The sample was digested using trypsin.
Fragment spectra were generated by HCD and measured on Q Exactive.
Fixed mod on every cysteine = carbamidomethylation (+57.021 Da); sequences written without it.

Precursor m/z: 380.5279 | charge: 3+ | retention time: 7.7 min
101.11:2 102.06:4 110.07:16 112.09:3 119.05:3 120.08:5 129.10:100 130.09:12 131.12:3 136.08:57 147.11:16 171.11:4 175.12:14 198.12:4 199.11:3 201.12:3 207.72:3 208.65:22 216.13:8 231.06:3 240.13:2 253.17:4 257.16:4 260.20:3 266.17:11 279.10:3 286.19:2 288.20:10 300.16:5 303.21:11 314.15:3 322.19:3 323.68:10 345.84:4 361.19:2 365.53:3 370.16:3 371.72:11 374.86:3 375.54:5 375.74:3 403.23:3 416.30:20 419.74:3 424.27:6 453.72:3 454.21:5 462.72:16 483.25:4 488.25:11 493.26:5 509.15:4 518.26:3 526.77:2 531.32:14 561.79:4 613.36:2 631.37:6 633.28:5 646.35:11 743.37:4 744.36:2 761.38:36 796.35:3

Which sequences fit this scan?
* SKYN[Deamidated]DDIRK - 0.99

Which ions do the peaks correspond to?
mz,ion
129.10,y1-H2O
136.08,immonium Y
761.38,y6
208.65,y3(2+)
416.30,y3
462.72,y7(2+)
147.11,y1
531.32,y4
130.09,y1-NH3
303.21,y2
646.35,y5
266.17,y4(2+)
323.68,y5(2+)
216.13,b2
454.21,y7-NH3(2+)
198.12,b2-H2O
743.37,y6-H2O
509.15,internal-YN[Deamidated]DD
257.16,y4-H2O(2+)
199.11,b2-NH3
453.72,y7-H2O(2+)
231.06,internal-N[Deamidated]D
518.26,y8-NH3(2+)
279.10,internal-YN[Deamidated]
112.09,immonium R-NH3
526.77,y8(2+)
361.19,b3-H2O
286.19,y2-NH3
101.11,immonium K

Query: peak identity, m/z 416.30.
That's y3 at m/z 416.30, in other words the last 3 residues (IRK), charge 1+.

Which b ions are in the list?
b2.

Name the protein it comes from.
Mitochondrial fission 1 protein (FIS1, Q9Y3D6), residues 45 to 53.

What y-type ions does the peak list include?
y1, y2, y3, y4, y5, y6, y7 and y8.